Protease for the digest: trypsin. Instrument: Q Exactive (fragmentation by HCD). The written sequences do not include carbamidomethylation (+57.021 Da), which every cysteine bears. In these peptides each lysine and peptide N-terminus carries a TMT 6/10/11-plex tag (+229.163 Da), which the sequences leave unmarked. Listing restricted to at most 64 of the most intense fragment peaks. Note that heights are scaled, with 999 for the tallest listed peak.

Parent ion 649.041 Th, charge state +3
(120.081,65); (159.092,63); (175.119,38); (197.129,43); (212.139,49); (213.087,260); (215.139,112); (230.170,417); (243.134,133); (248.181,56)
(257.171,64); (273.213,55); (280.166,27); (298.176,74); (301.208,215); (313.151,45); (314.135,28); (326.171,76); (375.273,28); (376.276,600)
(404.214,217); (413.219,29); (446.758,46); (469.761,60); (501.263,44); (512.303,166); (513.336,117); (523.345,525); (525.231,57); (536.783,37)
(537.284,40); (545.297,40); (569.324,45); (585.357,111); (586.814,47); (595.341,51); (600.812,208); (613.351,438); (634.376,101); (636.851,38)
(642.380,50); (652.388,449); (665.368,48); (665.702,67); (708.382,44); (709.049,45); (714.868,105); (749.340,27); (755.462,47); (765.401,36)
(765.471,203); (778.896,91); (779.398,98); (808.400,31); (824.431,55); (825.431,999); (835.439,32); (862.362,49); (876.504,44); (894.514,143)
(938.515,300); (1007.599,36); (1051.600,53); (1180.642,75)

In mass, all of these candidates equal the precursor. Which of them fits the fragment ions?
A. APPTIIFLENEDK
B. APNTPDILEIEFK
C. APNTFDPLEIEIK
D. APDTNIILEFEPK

Option: B; peptide: APNTPDILEIEFK. Totals of matched b and y ions: 2 for A, 13 for B, 4 for C and 2 for D.

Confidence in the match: secure, 99%
Fragment annotation: 376.28 (y1+); 523.35 (y2+); 652.39 (y3+); 765.47 (y4+); 894.51 (y5+); 1007.60 (y6+); 301.21 (b1+); 512.30 (b3+); 613.35 (b4+); 825.43 (b6+); 938.52 (b7+); 1051.60 (b8+); 1180.64 (b9+); 634.38 (y3-H2O+); 876.50 (y5-H2O+); 595.34 (b4-H2O+); 808.40 (b6-NH3+); 273.21 (a1+); 585.36 (a4+); 213.09 (internal-PD); 215.14 (internal-LE-CO); 243.13 (internal-LE); 313.15 (internal-PNT); 314.14 (internal-TPD); 326.17 (internal-PDI); 525.23 (internal-PNTPD); 120.08 (imm(F)); 230.17 (intact tag)